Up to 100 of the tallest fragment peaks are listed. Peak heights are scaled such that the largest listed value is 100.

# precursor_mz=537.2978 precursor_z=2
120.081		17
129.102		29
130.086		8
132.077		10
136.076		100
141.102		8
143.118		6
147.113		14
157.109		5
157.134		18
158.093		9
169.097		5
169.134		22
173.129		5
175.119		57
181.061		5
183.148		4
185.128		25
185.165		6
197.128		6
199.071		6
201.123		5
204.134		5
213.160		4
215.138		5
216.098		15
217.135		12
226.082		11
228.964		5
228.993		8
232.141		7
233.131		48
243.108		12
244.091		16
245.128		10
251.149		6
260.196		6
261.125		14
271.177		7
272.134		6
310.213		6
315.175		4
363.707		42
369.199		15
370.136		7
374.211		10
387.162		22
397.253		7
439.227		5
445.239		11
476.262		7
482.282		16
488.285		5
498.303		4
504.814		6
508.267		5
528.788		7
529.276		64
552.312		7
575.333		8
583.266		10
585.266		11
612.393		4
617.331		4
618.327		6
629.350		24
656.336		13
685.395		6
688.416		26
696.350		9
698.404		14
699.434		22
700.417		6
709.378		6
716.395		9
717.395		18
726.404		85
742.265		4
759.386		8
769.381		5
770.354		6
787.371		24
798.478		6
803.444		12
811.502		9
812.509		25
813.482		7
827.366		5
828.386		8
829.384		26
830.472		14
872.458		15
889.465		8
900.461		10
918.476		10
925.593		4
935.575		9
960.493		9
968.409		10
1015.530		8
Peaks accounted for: 175.119: y1 +R | 232.141: y2 +G | 369.199: y3 +H | 482.282: y4 +I | 629.350: y5 +F | 315.175: y5^2+ | 726.404: y6 +P | 363.707: y6^2+ | 889.465: y7 +Y | 960.493: y8 +A | 185.128: b2 +LA | 445.239: b4 +YP | 157.109: y1-H2O | 158.093: y1-NH3 | 233.131: y4-NH3^2+ | 709.378: y6-NH3 | 157.134: a2 | 528.788: precursor-NH3^2+ | 120.081: F immonium | 136.076: Y immonium
Interpretation: LAYPFIHGR 99%
Molecular formula: C52H76N14O11 | Mass error: -0.7 ppm | Matched intensity: 38% | Cleavages seen: 8 of 8 | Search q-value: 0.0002 | Observed mass: 1072.581 Da | Order taken from the database: none
Looks chimeric with: M[+15.9949]LISLTHLK [z=2] - 147.113: y1 | 260.196: y2 | 261.125: b2 | 374.211: b3 | 397.253: y3 | 498.303: y4 | 811.502: y7

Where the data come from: Sample details: organism: Metallosphaera javensis; material: whole cells; treatment: none (host monoculture). The digesting enzyme was trypsin. Acquisition details: instrument Orbitrap Exploris 480, fragmentation HCD.